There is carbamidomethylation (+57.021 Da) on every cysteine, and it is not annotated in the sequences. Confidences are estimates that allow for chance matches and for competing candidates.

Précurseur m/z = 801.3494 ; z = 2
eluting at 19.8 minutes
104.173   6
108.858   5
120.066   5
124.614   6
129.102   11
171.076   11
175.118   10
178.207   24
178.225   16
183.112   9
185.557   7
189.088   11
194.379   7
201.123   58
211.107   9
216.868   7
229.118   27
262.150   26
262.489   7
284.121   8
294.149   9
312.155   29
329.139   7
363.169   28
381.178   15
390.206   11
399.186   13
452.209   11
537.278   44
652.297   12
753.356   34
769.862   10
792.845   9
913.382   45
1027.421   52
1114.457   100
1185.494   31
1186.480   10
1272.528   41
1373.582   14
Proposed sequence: EVTSASNCTDFQSR
P(correct): 0.99
Modified residues: only the fixed ones | Formula: C63H100N20O27S | Monoisotopic mass: 1600.6787 Da | Explained intensity: 78% | Precursor neutral mass: 1600.684 Da
Fragment matches: 171.076 = int TS-H2O, 175.118 = y1, 189.088 = int TS, 201.123 = a2, 211.107 = b2-H2O, 229.118 = b2, 262.150 = y2, 312.155 = b3-H2O, 363.169 = int FQS, 390.206 = y3, 399.186 = b4-H2O, 537.278 = y4, 652.297 = y5, 753.356 = y6, 913.382 = y7, 1027.421 = y8, 1114.457 = y9, 1185.494 = y10, 1186.480 = y10 13C, 1272.528 = y11, 1373.582 = y12

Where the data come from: Conditions of this sample: run type: standard; material: synthetic tryptic peptide pool. Mass spectrometer: Orbitrap Fusion ETD. Fragmentation method: HCD. Sample: chemically synthesised peptides.